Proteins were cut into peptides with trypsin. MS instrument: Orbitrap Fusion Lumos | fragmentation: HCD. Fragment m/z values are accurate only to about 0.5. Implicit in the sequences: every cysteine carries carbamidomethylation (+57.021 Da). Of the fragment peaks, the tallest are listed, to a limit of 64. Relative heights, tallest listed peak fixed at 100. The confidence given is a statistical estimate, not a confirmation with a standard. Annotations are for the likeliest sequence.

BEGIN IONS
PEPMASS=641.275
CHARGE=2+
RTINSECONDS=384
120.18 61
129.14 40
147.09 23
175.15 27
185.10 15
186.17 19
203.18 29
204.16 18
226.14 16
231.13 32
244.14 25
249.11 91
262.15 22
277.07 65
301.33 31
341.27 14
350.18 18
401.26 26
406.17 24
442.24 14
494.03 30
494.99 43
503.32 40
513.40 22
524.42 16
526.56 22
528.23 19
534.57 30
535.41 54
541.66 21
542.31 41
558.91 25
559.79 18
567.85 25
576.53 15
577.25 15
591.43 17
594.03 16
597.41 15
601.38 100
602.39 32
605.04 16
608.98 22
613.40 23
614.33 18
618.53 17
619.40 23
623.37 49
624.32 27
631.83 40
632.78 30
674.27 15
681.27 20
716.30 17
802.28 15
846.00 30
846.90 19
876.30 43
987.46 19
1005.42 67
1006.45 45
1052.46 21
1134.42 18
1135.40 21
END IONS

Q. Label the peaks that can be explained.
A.
| m/z | ion |
|---|---|
| 601.38 | y5 |
| 249.11 | a2 |
| 1005.42 | y8 |
| 277.07 | b2 |
| 1006.45 | y8 M+1 |
| 876.30 | y7 |
| 129.14 | y1-H2O |
| 631.83 | p-H2O²⁺ |
| 503.32 | y8²⁺ |
| 602.39 | y5 M+1 |
| 301.33 | y5²⁺ |
| 244.14 | y2-H2O |
| 567.85 | y9²⁺ |
| 406.17 | b3 |
| 147.09 | y1 |
| 262.15 | y2 |
| 1135.40 | b9 |
| 681.27 | b5 |
| 987.46 | y8-H2O |
| 1134.42 | y9 |
| 716.30 | y6 |

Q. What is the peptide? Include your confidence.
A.
1. FEECDPNKDK | very high

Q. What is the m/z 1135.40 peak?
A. Ion b9 is the peak at m/z 1135.40: the first 9 residues (FEECDPNKD), charge 1+.

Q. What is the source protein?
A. SPARC-like protein 1 (SPARCL1, Q14515), residues 631 to 640.

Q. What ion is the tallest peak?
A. You are looking at y5 at m/z 601.38, which corresponds to the last 5 residues (PNKDK), charge 1+.

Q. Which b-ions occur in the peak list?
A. b2, b3, b5 and b9.